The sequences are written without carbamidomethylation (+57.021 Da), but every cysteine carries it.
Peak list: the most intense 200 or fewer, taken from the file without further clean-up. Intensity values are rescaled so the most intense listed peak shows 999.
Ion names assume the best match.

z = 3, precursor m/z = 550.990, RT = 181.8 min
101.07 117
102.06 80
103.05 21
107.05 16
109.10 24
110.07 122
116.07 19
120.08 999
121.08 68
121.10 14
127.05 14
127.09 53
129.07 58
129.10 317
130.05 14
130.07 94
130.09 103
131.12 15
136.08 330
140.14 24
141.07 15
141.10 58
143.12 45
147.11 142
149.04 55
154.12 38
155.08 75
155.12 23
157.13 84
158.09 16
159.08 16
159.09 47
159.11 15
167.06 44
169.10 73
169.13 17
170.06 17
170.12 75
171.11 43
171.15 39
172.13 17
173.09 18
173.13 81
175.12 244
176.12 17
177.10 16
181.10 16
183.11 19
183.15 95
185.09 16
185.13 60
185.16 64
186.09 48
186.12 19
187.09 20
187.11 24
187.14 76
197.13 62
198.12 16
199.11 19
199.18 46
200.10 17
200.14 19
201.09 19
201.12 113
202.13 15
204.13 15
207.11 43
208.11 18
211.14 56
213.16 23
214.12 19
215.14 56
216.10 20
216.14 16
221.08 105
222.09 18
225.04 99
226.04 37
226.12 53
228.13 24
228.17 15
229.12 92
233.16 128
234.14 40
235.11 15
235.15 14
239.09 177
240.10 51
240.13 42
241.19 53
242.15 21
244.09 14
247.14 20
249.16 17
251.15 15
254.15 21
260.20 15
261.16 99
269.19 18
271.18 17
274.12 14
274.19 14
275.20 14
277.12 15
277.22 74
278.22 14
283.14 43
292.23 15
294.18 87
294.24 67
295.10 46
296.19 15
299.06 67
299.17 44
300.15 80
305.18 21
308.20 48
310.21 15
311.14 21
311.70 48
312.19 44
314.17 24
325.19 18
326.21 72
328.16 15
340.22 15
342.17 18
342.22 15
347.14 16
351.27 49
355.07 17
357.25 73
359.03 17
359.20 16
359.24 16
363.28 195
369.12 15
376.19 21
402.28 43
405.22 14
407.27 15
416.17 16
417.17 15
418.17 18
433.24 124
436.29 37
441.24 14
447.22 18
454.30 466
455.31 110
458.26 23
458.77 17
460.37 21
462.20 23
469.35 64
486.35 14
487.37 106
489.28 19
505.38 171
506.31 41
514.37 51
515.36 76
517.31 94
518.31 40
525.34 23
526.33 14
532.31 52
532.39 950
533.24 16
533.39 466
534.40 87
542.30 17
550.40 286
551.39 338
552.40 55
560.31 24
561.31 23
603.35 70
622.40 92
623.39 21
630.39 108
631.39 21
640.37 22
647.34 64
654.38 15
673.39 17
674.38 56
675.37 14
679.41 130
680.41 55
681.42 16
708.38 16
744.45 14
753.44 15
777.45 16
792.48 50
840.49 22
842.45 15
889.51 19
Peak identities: 101.07 [immonium Q], 102.06 [immonium E], 120.08 [immonium F], 121.08 [immonium F isotope], 129.10 [y1-H2O+], 130.09 [y1-NH3+], 147.11 [y1+], 226.12 [internal GPA], 233.16 [a2+], 242.15 [internal ALG], 260.20 [y2+], 261.16 [b2+], 299.17 [internal LGQ], 308.20 [internal PPL], 311.70 [y6++], 314.17 [internal EAL], 340.22 [y3-NH3+], 342.22 [b3-H2O+], 357.25 [y3+], 376.19 [internal FVE], 436.29 [y4-H2O+], 454.30 [y4+], 455.31 [y4+ isotope], 489.28 [b4+], 525.34 [y5+], 532.31 [a5+], 542.30 [b5-H2O+], 560.31 [b5+], 561.31 [b5+ isotope], 622.40 [y6+], 673.39 [b6+], 679.41 [y7+], 792.48 [y8+]
Possible peptides:
  LFVEALGQIGPAPPLK via the M+1 peak - tentative
  LFVEALGQ[Deamidated]IGPAPPLK - doubtful
Either deamidation, or the instrument picked a heavier isotope.
Protein match: Multifunctional protein CAD (CAD, P27708) | Measured neutral mass: 1649.948 Da (M+1 peak)

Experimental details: The sample derives from Homo sapiens. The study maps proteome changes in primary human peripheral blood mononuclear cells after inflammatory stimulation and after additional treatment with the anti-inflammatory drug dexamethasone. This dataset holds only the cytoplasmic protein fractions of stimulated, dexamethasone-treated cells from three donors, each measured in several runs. The sample: material: peripheral blood mononuclear cells; treatment: inflammatory stimulation plus dexamethasone; extract: cytoplasmic proteins. The peptides result from digestion with trypsin. Frag. method: HCD.